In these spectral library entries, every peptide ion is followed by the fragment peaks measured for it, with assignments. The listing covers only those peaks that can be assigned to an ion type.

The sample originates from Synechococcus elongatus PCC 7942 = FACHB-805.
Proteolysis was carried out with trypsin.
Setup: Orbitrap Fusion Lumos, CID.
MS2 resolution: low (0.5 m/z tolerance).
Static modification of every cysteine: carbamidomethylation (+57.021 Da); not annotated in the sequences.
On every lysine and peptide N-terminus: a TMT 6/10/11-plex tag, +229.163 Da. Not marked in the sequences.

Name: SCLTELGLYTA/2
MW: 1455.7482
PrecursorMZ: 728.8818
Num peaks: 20
336.20 10 y3-H2O
354.21 8 y3
506.30 6 y5-H2O
507.36 1 y5-H2O M+1
524.39 4 y5
637.39 6 y6
638.48 2 y6 M+1
691.49 3 b4
692.44 2 b4 M+1
720.09 100 prec-H2O++
820.46 11 b5
821.48 4 b5 M+1
933.55 16 b6
934.54 6 b6 M+1
990.52 16 b7
991.52 6 b7 M+1
1103.65 43 b8
1104.60 21 b8 M+1
1266.64 7 b9
1267.67 5 b9 M+1
Est. probability: 99%

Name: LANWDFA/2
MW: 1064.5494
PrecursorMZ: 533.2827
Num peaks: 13
237.06 21 y2
334.22 9 y3-H2O
343.26 5 b1
352.19 5 y3
414.33 14 b2
510.32 6 b3-H2O
520.25 13 y4-H2O
521.16 5 y4-H2O M+1
524.11 80 prec-H2O++
528.38 12 b3
714.41 17 b4
829.42 100 b5
830.54 18 b5 M+1
Est. probability: 98%

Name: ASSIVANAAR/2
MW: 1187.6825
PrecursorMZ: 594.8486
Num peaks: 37
175.16 14 y1
273.25 18 a1
300.18 11 y3-NH3
301.22 46 b1
317.22 7 y3
360.34 6 a2
388.35 18 b2
414.29 20 y4-NH3
431.31 14 y4
447.29 9 a3
457.32 8 b3-H2O
475.28 26 b3
485.34 7 y5-NH3
502.38 27 y5
560.37 15 a4
570.39 24 b4-H2O
586.09 100 prec-H2O++
588.38 48 b4
589.39 7 b4 M+1
601.43 35 y6
602.46 7 y6 M+1
687.48 93 b5
688.54 29 b5 M+1
714.44 24 y7
715.57 11 y7 M+1
758.54 46 b6
759.61 16 b6 M+1
801.52 32 y8
802.55 12 y8 M+1
872.66 36 b7
873.56 12 b7 M+1
888.54 95 y9
889.53 40 y9 M+1
943.57 48 b8
944.55 18 b8 M+1
1014.56 53 b9
1015.68 26 b9 M+1
Est. probability: 99%

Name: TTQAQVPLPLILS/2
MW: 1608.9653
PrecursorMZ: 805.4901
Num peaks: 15
542.42 20 y5 or b3-H2O
560.42 2 b3
734.59 2 y7-H2O
752.75 100 y7
753.56 38 y7 M+1
759.57 11 b5
760.45 3 b5 M+1
796.81 11 prec-H2O++
851.58 6 y8
852.66 3 y8 M+1
858.57 90 b6
859.55 21 b6 M+1
1068.70 37 b8
1069.69 14 b8 M+1
1278.84 6 b10
Est. probability: 99%